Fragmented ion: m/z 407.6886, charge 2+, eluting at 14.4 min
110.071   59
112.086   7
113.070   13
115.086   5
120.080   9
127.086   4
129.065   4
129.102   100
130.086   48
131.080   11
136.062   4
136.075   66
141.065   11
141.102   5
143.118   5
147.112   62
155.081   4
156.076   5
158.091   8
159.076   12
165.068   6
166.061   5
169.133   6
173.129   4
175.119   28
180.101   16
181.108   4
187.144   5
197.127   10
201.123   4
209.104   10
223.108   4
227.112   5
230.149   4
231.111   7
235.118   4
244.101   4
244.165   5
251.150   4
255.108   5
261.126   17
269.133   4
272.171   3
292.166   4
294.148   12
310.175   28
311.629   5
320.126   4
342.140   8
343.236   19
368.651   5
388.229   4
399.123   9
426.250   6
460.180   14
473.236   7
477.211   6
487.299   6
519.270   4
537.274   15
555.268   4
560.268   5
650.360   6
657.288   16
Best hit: GT[Dehydrated]NSYYK
ID confidence: 85%
Alternative assignments: something unlisted (15%)
Modified residues: dehydration on T2; Theoretical neutral mass: 813.3657 Da; Intensity explained: 48%; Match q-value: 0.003; Protein: Poly [ADP-ribose] polymerase 1 (PARP1, P09874); Protein positions: 565-571
Peak annotations:
113.070,a2+
129.102,y1-H2O+
130.086,y1-NH3+
136.075,imm. Y
141.065,b2+
147.112,y1+
227.112,a3+
255.108,b3+
292.166,y2-H2O+
310.175,y2+
342.140,b4+
473.236,y3+
560.268,y4+
657.288,y5-NH3+

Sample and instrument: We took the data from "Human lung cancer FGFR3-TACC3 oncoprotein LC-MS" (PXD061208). Species sampled: Homo sapiens. Sample conditions: strain: A549; material: cell lysate immunoprecipitate; genotype: FGFR3 overexpression; extract: anti-FLAG immunoprecipitation. Digested with trypsin. MS/MS on Orbitrap Exploris 480, fragmentation by HCD.